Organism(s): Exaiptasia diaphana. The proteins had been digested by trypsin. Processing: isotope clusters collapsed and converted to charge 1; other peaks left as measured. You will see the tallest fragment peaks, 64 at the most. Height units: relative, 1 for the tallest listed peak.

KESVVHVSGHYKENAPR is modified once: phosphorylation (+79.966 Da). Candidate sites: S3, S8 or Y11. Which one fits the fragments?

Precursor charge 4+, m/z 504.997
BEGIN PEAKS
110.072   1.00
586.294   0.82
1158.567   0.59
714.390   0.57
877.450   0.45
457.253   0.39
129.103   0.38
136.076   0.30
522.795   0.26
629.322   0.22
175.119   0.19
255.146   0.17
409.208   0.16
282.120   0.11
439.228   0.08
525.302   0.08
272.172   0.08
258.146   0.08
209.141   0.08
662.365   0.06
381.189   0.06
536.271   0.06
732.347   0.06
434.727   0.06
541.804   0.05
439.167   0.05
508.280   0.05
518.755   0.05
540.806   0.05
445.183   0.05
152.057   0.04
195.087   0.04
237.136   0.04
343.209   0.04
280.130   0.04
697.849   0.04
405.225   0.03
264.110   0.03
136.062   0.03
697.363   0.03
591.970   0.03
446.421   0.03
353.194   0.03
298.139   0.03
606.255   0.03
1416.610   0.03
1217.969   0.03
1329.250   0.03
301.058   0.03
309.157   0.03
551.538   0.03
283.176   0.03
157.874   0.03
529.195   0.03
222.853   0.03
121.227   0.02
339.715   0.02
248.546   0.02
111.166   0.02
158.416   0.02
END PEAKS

Localization to S3 is in line with y11²⁺ at 629.322, y12²⁺ at 697.849 and y10 at 1158.567; localization to S8 is not. It is S3, and not Y11, that fits y11²⁺ at 629.322, y7 at 877.450 and y10 at 1158.567. It sits on S3: KES(+79.97)VVHVSGHYKENAPR.

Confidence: 99%
Matched peaks: 110.072: Imm-H, 136.076: Imm-Y, 175.119: y1, 195.087: internal-GH, 209.141: internal-VH-CO, 237.136: internal-VH, 255.146: y2-NH3, 258.146: b2, 264.110: internal-SGH-H2O, 272.172: y2, 282.120: internal-SGH, 343.209: y3, 381.189: internal-HVSG, 439.228: y7²⁺, 445.183: internal-SGHY, 457.253: y4, 525.302: b5-H3PO4, 536.271: y9²⁺, 586.294: y5, 606.255: b5-NH3, 629.322: y11²⁺, 662.365: b6-H3PO4, 697.363: y6-NH3, 697.849: y12²⁺, 714.390: y6, 877.450: y7, 1158.567: y10